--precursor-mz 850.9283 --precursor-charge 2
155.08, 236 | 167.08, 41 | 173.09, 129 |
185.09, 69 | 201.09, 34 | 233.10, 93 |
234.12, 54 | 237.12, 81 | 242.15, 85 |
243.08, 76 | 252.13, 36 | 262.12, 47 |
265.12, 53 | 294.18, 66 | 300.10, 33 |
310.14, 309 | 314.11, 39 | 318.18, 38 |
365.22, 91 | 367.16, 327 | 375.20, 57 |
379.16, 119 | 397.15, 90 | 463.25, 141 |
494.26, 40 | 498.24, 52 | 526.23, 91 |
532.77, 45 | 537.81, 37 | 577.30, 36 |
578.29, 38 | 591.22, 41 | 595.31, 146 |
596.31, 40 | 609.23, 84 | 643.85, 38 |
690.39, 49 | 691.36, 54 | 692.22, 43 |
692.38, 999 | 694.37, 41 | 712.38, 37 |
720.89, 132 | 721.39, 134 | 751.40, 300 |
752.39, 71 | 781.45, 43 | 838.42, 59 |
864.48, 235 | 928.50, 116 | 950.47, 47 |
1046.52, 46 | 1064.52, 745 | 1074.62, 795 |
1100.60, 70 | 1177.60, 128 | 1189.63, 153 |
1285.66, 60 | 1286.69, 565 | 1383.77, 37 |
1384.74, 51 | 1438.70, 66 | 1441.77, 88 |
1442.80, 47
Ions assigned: 155.08 = GP internal, 173.09 = EA-CO internal, 201.09 = EA internal, 233.10 = a2, 243.08 = b2-H2O, 252.13 = GPP internal, 294.18 = y2, 300.10 = b3-H2O, 310.14 = PPD internal, 365.22 = y3, 367.16 = GPPD internal, 397.15 = b4-H2O, 494.26 = y4, 537.81 = y10^2, 577.30 = y5-H2O, 578.29 = y5-NH3, 595.31 = y5, 609.23 = b6-H2O, 643.85 = y12^2, 692.38 = y13^2, 694.37 = y6, 712.38 = y14-NH3^2, 720.89 = y14^2, 721.39 = y14^2 M+1, 751.40 = y7, 864.48 = y8, 950.47 = b9, 1074.62 = y10, 1189.63 = y11, 1286.69 = y12, 1383.77 = y13
Leading candidate: EMGPPDPILGVTEAFK 0.99
Error: -4.1 ppm | Share of listed intensity explained: 66% | Bonds covered: 12 of 15 | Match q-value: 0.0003 | Precursor neutral mass: 1699.842 Da | Cleavage: one end was not made by the enzyme

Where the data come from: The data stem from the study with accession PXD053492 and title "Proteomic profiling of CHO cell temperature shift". Material from Cricetulus griseus was analysed. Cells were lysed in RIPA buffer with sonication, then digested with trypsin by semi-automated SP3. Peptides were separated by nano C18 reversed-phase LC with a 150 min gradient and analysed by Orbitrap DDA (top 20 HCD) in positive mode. The sample: strain: CHO-K1 (monoclonal antibody producing); material: cells; medium: SFM-II; treatment: temperature shift to 31 °C. Protein digestion was performed with trypsin. Instrument: Orbitrap Eclipse, HCD.